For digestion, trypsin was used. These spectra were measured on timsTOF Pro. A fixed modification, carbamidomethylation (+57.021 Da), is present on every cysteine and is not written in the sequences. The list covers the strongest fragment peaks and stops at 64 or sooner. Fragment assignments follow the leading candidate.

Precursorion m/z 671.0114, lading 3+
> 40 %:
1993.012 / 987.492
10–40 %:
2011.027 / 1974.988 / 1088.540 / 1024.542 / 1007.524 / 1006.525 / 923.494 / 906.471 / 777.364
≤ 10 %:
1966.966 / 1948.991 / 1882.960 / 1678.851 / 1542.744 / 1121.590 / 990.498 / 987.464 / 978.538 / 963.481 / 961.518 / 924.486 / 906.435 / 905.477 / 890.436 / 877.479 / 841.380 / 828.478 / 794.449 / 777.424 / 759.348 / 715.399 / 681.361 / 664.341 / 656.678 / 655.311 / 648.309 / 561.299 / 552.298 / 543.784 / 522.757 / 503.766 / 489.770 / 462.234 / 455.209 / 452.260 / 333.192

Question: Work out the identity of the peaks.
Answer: 333.192 is y2 +WK, 462.234 is y3 +E, 648.309 is y4 +W, 777.364 is y5 +E, 890.436 is y6 +I, 987.492 is y7 +P, 1088.540 is y8 +T, 1542.744 is y12, 906.471 is y14^2+ +LR, 1882.960 is y15 +A, 681.361 is b6, 794.449 is b7 +L, 923.494 is b8 +E, 1024.542 is b9 +T, 1121.590 is b10 +P, 561.299 is b10^2+, 1678.851 is b14, 759.348 is y5-18, 452.260 is b4-17, 664.341 is b6-17, 777.424 is b7-17, 905.477 is b8-18, 1006.525 is b9-18, 1007.524 is b9-17, 503.766 is b9-18^2+, 552.298 is b10-18^2+, 2011.027 is precursor, 655.311 is internal-PIEWE

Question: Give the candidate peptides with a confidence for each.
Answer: QALRPDLETPIEWEWK
P(correct): 99%
Other possibilities: none found

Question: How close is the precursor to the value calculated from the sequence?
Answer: Calc. m/z 671.0143, error -4.3 ppm.

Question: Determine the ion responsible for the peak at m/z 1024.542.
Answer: m/z 1024.542 is b9: the first 9 residues (QALRPDLET), charge 1+.

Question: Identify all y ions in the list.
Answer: y2, y3, y4, y5, y6, y7, y8, y12, y14 and y15.